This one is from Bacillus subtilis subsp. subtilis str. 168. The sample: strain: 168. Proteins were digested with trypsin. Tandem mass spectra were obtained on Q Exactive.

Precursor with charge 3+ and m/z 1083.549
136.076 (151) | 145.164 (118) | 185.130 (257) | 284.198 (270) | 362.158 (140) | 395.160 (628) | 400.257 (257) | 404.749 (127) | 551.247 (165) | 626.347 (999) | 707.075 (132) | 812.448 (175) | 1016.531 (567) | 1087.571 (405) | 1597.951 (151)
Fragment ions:
y4: 400.26
y6 +PE: 626.35
y8 +SV: 812.45
y10 +GF: 1016.53
y11 +A: 1087.57
b6-18: 551.25
Sequences that fit:
1. EPADVGLLETHQQLSEVSDLAGFSVPEGPVK (confidence 60%)